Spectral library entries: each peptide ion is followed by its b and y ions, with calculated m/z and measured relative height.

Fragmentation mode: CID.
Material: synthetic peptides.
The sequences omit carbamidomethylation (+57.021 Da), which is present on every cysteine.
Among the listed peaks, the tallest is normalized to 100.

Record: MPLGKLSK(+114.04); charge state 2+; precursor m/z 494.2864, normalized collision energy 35
(229.101;5)[b2] (261.156;11)[y1] (323.698;2)[y5++] (342.185;23)[b3] (348.188;6)[y2] (364.212;2)[b7++] (380.240;15)[y6++] (428.766;100)[y7++]
(461.272;10)[y3] (527.301;5)[b5] (589.367;6)[y4] (640.385;8)[b6] (646.388;33)[y5] (727.417;13)[b7] (759.472;37)[y6] (856.525;29)[y7]

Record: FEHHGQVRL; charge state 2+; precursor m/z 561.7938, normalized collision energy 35
(258.169;5)[y4++] (276.122;2)[b4++] (277.118;2)[b2] (286.679;4)[y5++] (288.203;7)[y2] (304.632;8)[b5++] (355.209;25)[y6++] (387.271;5)[y3]
(414.177;27)[b3] (423.738;100)[y7++] (488.260;5)[y8++] (496.246;24)[b8++] (515.330;6)[y4] (551.236;11)[b4] (572.352;53)[y5] (608.258;2)[b5]
(709.410;58)[y6] (736.316;4)[b6] (835.385;5)[b7] (846.469;6)[y7]

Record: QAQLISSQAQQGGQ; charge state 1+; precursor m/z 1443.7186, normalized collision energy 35
(517.237;10)[y5] (554.330;7)[b5] (588.274;19)[y6] (641.362;2)[b6] (716.332;12)[y7] (728.394;9)[b7] (803.364;27)[y8] (856.452;29)[b8]
(890.396;100)[y9] (927.489;24)[b9] (1003.480;34)[y10] (1055.548;33)[b10] (1116.564;27)[y11] (1183.607;72)[b11] (1240.628;28)[b12] (1244.623;30)[y12]
(1297.650;49)[b13] (1315.660;5)[y13]

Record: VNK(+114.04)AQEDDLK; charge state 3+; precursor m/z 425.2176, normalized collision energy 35
(130.602;4)[y2++] (147.113;10)[y1] (188.116;1)[y3++] (214.119;25)[b2] (228.632;11)[b3++] (245.629;2)[y4++] (260.197;28)[y2] (264.150;35)[b4++]
(310.150;12)[y5++] (328.180;34)[b5++] (374.180;39)[y6++] (375.224;30)[y3] (392.701;27)[b6++] (409.698;66)[y7++] (450.215;7)[b7++] (456.257;23)[b3]
(490.251;57)[y4] (507.728;26)[b8++] (527.294;31)[b4] (530.767;76)[y8++] (564.270;16)[b9++] (587.789;56)[y9++] (619.293;100)[y5] (655.352;8)[b5]
(747.352;18)[y6] (784.395;2)[b6] (818.389;6)[y7]

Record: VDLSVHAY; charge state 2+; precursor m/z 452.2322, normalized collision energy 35
(182.081;6)[y1] (215.103;44)[b2] (253.118;5)[y2] (288.642;1)[y5++] (328.187;20)[b3] (345.184;8)[y6++] (361.695;3)[b7++] (390.177;14)[y3]
(415.219;9)[b4] (489.246;29)[y4] (514.287;3)[b5] (576.278;61)[y5] (651.346;5)[b6] (689.362;100)[y6] (722.383;5)[b7] (804.389;18)[y7]

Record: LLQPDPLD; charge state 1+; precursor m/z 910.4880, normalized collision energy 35
(344.182;21)[y3] (355.234;7)[b3] (459.209;2)[y4] (556.261;100)[y5] (567.314;14)[b5] (664.366;3)[b6] (684.320;14)[y6] (777.451;36)[b7]
(797.404;3)[y7]

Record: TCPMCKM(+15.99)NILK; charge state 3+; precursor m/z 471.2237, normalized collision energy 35
(262.086;10)[b2] (461.746;3)[y7++] (463.174;2)[b7++] (575.793;100)[y9++] (655.808;2)[y10++]